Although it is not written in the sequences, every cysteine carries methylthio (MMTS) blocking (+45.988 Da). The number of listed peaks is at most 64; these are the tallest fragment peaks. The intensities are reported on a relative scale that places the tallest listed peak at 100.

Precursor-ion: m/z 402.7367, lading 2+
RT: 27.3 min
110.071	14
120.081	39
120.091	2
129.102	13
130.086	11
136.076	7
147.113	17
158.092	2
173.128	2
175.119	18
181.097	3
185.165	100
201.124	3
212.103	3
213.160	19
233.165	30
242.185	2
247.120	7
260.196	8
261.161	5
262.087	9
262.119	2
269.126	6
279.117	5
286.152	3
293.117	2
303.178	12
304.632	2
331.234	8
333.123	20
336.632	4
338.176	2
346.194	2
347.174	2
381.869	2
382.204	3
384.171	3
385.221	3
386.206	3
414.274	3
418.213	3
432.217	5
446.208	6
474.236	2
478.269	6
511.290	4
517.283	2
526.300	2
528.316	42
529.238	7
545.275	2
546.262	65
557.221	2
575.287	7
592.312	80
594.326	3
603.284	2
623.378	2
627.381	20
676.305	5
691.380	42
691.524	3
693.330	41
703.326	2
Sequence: LVNM(+15.99)ALK - high, 99%
Modified residues: oxidation on M4; Chemical formula: C35H65N9O10S; Monoisotopic mass: 803.4575 Da; Error: +1.7 ppm; Explained intensity: 54%; Bonds covered: 6 of 6; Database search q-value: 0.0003; From protein: Dehydrogenase/reductase SDR family member 4 (Dhrs4, Q8VID1); Position in protein: 100-106; Protein's organism: Rattus norvegicus; Order not shown by the fragments: none
Identified fragments: y1-H2O 129.102 | y1-NH3 130.086 | y1 147.113 | a2 185.165 | b2 213.160 | y2-H2O 242.185 | y2 260.196 | y3 331.234 | internal NM(+15.99)A 333.123 | y6 2+ 346.194 | y4-CH4SO 414.274 | internal NM(+15.99)AL 446.208 | b4 474.236 | y4 478.269 | a5 517.283 | y5-CH4SO 528.316 | b5 545.275 | y5-NH3 575.287 | y5 592.312 | y6-CH4SO 627.381 | y6 691.380

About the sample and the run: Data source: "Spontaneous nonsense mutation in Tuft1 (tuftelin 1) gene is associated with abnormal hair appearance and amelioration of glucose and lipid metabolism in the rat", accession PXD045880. Organism(s): Rattus norvegicus. Liver powder solubilised in 1% SDS, reduced with TCEP, alkylated with MMTS, SP4 cleanup, Lys-C/trypsin digestion, C18 desalting; 50 cm C18 nanoLC, 120 min gradient, Orbitrap Exploris 480 DDA with FAIMS (-40/-60 V). The protease used was trypsin. Fragmentation was carried out by HCD, with Orbitrap Exploris 480 as the instrument.